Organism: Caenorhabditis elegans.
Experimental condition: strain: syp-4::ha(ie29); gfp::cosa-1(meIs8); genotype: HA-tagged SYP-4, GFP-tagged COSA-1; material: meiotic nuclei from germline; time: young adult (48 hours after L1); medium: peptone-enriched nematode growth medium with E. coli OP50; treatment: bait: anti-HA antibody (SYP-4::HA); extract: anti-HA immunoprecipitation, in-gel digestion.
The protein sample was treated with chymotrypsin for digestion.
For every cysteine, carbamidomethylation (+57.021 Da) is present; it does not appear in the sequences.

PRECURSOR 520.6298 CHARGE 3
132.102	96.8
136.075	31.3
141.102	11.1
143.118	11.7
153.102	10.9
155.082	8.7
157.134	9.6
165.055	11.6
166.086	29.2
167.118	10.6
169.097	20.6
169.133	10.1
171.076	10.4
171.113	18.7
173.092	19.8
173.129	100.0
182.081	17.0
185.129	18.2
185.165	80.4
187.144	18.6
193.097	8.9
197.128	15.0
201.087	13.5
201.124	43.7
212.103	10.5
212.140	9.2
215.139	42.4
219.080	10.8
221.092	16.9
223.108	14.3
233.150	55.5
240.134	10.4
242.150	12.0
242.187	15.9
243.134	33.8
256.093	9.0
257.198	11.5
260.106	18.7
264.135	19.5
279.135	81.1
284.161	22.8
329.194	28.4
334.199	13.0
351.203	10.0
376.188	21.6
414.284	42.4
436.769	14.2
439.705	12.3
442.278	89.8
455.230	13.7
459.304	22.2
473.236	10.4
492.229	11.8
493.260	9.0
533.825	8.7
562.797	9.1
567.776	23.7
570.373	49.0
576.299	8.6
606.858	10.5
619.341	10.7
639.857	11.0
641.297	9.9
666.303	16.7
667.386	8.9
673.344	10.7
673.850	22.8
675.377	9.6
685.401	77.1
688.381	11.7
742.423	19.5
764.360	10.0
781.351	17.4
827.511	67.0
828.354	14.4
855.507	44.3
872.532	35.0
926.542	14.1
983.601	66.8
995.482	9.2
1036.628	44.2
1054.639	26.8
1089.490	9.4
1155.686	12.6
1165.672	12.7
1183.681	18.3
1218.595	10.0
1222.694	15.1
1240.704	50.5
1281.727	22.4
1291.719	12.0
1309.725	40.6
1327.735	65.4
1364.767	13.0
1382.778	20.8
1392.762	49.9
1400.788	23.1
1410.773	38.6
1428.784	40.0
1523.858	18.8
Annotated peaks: 132.102 (y(1)); 233.150 (y(2)); 329.194 (b(3)); 442.278 (b(4)); 570.373 (b(5)); 685.401 (b(6)); 742.423 (b(7)); 855.507 (b(8)); 983.601 (b(9)); 1054.639 (b(10)); 1183.681 (b(11)); 1240.704 (b(12)); 1327.735 (b(13)); 1428.784 (b(14)); 215.139 (y(2)-H2O); 667.386 (b(6)-H2O); 334.199 (b(6)-H2O²⁺); 1036.628 (b(10)-H2O); 1165.672 (b(11)-H2O); 1222.694 (b(12)-H2O); 1309.725 (b(13)-H2O); 1410.773 (b(14)-H2O); 414.284 (a(4)); 827.511 (a(8)); 1155.686 (a(11)); 1400.788 (a(14))
Candidate: RTALKDGLKAEGSTL
Reliability: firm, 99%
Monoisotopic mass: 1558.8679 Da; Precursor error: -0.2 ppm; Share of listed intensity explained: 44%; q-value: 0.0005; Species: Caenorhabditis elegans; Peptide ends: one end was not made by the enzyme; Stretches of unproven order: R1-A3